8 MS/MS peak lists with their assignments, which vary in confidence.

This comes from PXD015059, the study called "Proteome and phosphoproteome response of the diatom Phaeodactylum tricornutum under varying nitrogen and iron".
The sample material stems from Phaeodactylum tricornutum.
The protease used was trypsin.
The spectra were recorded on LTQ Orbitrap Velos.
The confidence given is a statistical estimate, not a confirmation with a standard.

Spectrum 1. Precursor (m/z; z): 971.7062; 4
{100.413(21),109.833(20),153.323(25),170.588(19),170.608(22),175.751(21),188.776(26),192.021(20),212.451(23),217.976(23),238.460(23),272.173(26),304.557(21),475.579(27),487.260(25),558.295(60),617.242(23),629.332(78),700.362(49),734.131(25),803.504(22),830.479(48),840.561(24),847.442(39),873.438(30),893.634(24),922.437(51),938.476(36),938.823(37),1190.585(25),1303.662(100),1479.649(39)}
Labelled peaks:
mz,ion
272.17,y2 +PR
487.26,y4 +SQ
558.30,y5 +A
629.33,y6 +A
700.36,y7 +A
847.44,y8 +F
1479.65,y15
1190.59,b9
1303.66,b10 +L
922.44,y19-H3PO4^2+
Potential peptides:
* [iTRAQ8plex]-VYGM[Oxidation]SGTSSLPQTPQST[Phospho]PAIDGGNDSSFAAASQPR with an M+1 precursor (confidence 40%)
* [iTRAQ8plex]-VYGM[Oxidation]SGTSSLPQT[Phospho]PQSTPAIDGGNDSSFAAASQPR with an M+1 precursor (confidence 25%)
* [iTRAQ8plex]-VYGM[Oxidation]SGTSSLPQTPQS[Phospho]TPAIDGGNDSSFAAASQPR with an M+1 precursor (confidence 10%)
* anything else (confidence 25%)
The fragments leave the site open.

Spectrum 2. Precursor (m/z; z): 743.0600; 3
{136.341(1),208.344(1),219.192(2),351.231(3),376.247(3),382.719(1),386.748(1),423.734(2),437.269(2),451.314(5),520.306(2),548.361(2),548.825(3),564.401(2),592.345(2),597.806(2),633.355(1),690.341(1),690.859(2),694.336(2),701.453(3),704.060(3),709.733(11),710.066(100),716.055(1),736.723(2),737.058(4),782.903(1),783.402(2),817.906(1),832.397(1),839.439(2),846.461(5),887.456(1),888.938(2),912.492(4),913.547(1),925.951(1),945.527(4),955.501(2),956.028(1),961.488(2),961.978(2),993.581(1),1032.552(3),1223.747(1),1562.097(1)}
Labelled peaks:
mz,ion
451.31,y1 +K[iTRAQ8plex]
564.40,y2 +I
701.45,y3 +H
351.23,y3^2+
386.75,y4^2+ +A
437.27,y5^2+ +T
597.81,y8^2+ +GPS[Phospho]
690.86,y10^2+ +VS
925.95,y15^2+
376.25,b1 +[iTRAQ8plex]-A
846.46,b6
945.53,b7 +V
1032.55,b8 +S
520.31,y7-H3PO4^2+
548.83,y8-H3PO4^2+
592.35,y9-H3PO4^2+
782.90,b14-H3PO4^2+
839.44,b15-H3PO4^2+
710.07,precursor-H3PO4^3+
736.72,precursor-H2O^3+
737.06,precursor-NH3^3+
783.40,b14-H3PO4^2+ isotope
Potential peptides:
* [iTRAQ8plex]-AAGQVDVSGPS[Phospho]TAHIK[iTRAQ8plex] with an M+1 precursor (confidence 85%)
* [iTRAQ8plex]-AAGQVDVSGPST[Phospho]AHIK[iTRAQ8plex] with an M+1 precursor (confidence 10%)
The fragments leave the site open.
Modified residues: an iTRAQ 8-plex tag on the N-terminus, phosphorylation on S11 and an iTRAQ 8-plex tag on K16; Residues the ladder does not order: A2-D6, G9-S11

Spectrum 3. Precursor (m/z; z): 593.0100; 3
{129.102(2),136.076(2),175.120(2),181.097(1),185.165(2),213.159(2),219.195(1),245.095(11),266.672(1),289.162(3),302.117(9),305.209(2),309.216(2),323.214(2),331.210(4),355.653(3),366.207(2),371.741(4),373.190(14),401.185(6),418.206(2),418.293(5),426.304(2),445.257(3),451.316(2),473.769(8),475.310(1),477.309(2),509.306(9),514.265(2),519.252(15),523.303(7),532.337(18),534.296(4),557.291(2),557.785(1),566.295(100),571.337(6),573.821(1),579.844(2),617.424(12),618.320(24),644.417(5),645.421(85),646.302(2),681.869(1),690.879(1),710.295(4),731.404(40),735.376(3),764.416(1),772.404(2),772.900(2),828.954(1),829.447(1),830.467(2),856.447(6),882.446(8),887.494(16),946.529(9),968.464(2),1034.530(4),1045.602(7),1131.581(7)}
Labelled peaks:
mz,ion
175.12,y1 +R
289.16,y2 +N
418.21,y3 +E
519.25,y4 +T
618.32,y5 +V
731.40,y6 +I
366.21,y6^2+
830.47,y7 +V
887.49,y8 +G
1034.53,y9 +M[Oxidation]
1131.58,y10 +P
566.30,y10^2+
418.29,b1 +[iTRAQ8plex]-L
475.31,b2 +G
532.34,b3 +G
645.42,b4 +I
946.53,b7 +PM[Oxidation]G
1045.60,b8 +V
534.30,y10-CH4SO^2+
557.29,y10-H2O^2+
557.79,y10-NH3^2+
617.42,a4
571.34,precursor-CH4SO^3+
185.17,internal-VI-CO
213.16,internal-VI
245.10,internal-PM[Oxidation]
302.12,internal-PM[Oxidation]G
401.19,internal-PM[Oxidation]GV
514.27,internal-PM[Oxidation]GVI
Potential peptides:
* [iTRAQ8plex]-LGGIPM[Oxidation]GVIVTENR with an M+1 precursor (confidence 99%)
Modified residues: an iTRAQ 8-plex tag on the N-terminus and oxidation on M6; Residues the ladder does not order: none

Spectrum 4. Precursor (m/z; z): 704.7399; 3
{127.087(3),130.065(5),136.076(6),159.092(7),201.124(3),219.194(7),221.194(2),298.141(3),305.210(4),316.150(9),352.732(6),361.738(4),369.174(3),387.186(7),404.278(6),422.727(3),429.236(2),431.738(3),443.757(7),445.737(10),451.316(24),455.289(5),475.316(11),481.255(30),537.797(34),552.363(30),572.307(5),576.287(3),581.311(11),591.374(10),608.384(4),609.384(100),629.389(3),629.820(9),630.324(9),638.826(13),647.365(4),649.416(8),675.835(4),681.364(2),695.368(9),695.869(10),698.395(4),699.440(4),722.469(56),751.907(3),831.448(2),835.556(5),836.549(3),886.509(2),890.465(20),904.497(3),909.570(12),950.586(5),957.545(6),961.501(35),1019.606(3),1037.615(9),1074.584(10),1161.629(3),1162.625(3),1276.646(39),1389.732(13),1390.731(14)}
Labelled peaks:
mz,ion
451.32,y1 +K[iTRAQ8plex]
552.36,y2 +T
609.38,y3 +G
722.47,y4 +I
361.74,y4^2+
835.56,y5 +I
950.59,y6 +D
1037.62,y7 +S
404.28,b1 +[iTRAQ8plex]-V
647.37,b3 +NE
890.47,b5 +GW
961.50,b6 +A
1074.58,b7 +L
1161.63,b8 +S
1276.65,b9 +D
1389.73,b10 +I
591.37,y3-H2O
352.73,y4-H2O^2+
1019.61,y7-H2O
698.40,precursor-H2O^3+
201.12,internal-LS
298.14,internal-LSD-H2O
316.15,internal-LSD
387.19,internal-ALSD
429.24,internal-LSDI
159.09,W immonium
305.21,intact tag
1162.63,b8 isotope
1390.73,b10 isotope
Potential peptides:
* [iTRAQ8plex]-VNEGWALSDIIGTK[iTRAQ8plex] with an M+1 precursor (confidence 99%)
Modified residues: an iTRAQ 8-plex tag on the N-terminus and an iTRAQ 8-plex tag on K14; Residues the ladder does not order: N2-E3, G4-W5

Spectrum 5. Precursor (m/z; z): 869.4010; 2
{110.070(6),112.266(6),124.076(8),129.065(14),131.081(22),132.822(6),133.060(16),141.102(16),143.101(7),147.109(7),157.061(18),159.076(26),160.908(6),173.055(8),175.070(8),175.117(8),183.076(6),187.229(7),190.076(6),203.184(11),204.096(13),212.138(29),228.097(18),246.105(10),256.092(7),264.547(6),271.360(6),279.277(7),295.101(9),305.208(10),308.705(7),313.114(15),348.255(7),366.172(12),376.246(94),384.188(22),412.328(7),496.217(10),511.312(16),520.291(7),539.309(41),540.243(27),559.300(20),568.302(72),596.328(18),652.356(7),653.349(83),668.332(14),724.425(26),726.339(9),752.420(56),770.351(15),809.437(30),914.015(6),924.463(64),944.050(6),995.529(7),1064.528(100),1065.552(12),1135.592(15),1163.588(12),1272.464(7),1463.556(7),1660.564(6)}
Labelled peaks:
mz,ion
133.06,y2 +GG
204.10,y3 +A
376.25,b1 +[iTRAQ8plex]-A
539.31,b2 +Y
596.33,b3 +G
653.35,b4 +G
752.42,b5 +V
809.44,b6 +G
924.46,b7 +D
1064.53,b9-H3PO4
1163.59,b10-H3PO4
348.26,a1
511.31,a2
724.43,a5
129.07,internal-AG
131.08,internal-SA-CO
157.06,internal-SS-H2O
159.08,internal-SA
173.06,internal-GD
175.07,internal-SS
228.10,internal-SSA-H2O
246.11,internal-SSA
305.21,intact tag
Potential peptides:
* [iTRAQ8plex]-AYGGVGDAS[Phospho]VVSSAGG (confidence 85%)
* [iTRAQ8plex]-AYGGVGDASVVS[Phospho]SAGG (confidence 10%)
The fragments leave the site open.
Modified residues: an iTRAQ 8-plex tag on the N-terminus and phosphorylation on S9; Residues the ladder does not order: A8-S13

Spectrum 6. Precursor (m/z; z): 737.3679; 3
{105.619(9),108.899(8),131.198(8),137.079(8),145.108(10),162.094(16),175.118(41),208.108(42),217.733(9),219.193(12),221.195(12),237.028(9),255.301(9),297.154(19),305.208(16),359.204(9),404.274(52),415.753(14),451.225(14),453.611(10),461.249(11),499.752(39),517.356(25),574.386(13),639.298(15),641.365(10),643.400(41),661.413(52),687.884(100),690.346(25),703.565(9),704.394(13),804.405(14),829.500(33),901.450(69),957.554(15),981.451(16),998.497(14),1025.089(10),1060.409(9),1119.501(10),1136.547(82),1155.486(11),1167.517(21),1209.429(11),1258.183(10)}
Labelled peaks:
mz,ion
175.12,y1 +R
690.35,y7
804.41,y8 +N
901.45,y9 +P
451.23,y9^2+
998.50,y10 +P
499.75,y10^2+
404.27,b1 +[iTRAQ8plex]-V
517.36,b2 +I
574.39,b3 +G
661.41,b4 +S
829.50,b6 +PA
957.55,b7 +Q
981.45,y10-NH3
643.40,b4-H2O
297.15,internal-PAQ
305.21,intact tag
Potential peptides:
* [iTRAQ8plex]-VIGSPAQSS[Phospho]PPNGSSGVQR with an M+1 precursor (confidence 80%)
* [iTRAQ8plex]-VIGSPAQS[Phospho]SPPNGSSGVQR with an M+1 precursor (confidence 15%)
The fragments leave the site open.

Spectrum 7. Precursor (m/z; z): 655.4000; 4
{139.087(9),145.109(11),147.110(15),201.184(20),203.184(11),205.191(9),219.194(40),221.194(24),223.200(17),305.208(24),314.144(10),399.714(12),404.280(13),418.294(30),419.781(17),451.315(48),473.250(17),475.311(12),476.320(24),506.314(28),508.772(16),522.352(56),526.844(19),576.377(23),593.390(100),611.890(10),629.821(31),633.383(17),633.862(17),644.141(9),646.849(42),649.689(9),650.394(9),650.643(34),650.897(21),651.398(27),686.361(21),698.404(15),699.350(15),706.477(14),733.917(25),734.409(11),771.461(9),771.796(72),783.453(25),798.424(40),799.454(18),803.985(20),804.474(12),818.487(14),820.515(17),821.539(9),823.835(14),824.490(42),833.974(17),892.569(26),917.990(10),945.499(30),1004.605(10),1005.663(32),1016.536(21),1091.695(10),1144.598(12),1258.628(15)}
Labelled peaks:
mz,ion
506.31,y6^2+
698.40,y10^2+
733.92,y11^2+ +A
783.45,y12^2+ +V
833.97,y13^2+ +T
419.78,b2^2+ +[iTRAQ8plex]-TK[iTRAQ8plex]
476.32,b3^2+ +L
526.84,b4^2+ +T
576.38,b5^2+ +V
803.99,b10^2+
824.49,y4-NH3
821.54,b2-NH3
650.64,precursor-H2O^4+
650.90,precursor-NH3^4+
Potential peptides:
* [iTRAQ8plex]-TK[iTRAQ8plex]LTVASPAELGFSK[iTRAQ8plex]R with an M+1 precursor (confidence 60%)
* anything else (confidence 40%)

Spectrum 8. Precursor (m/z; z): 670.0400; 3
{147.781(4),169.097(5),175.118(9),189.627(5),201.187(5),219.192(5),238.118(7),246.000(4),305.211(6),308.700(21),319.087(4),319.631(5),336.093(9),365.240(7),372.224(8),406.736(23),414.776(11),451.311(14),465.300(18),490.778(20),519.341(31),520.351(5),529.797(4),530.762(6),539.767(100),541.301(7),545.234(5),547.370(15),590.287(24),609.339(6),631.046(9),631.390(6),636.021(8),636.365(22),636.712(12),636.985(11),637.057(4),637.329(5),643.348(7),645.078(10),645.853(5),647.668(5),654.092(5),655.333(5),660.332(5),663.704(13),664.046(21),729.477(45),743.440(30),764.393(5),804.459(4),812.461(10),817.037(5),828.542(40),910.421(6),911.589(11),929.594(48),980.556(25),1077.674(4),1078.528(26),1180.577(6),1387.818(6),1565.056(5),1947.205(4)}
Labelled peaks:
mz,ion
175.12,y1 +R
743.44,y7
372.22,y7^2+
1078.53,y10 +PAS[Phospho]
539.77,y10^2+
590.29,y11^2+ +T
519.34,b2 +[iTRAQ8plex]-TL
729.48,b4 +PL
828.54,b5 +V
929.59,b6 +T
812.46,y8-H3PO4
406.74,y8-H3PO4^2+
980.56,y10-H3PO4
490.78,y10-H3PO4^2+
530.76,y10-H2O^2+
541.30,y11-H3PO4^2+
911.59,b6-H2O
637.06,precursor-H3PO4^3+
663.70,precursor-H2O^3+
169.10,internal-PA
336.09,internal-PAS[Phospho]
305.21,intact tag
Potential peptides:
* [iTRAQ8plex]-TLPLVTPAS[Phospho]PTTVAVR with an M+1 precursor (confidence 90%)
Modified residues: an iTRAQ 8-plex tag on the N-terminus and phosphorylation on S9; Residues the ladder does not order: T1-L2, P3-L4, P7-S9, P10-V15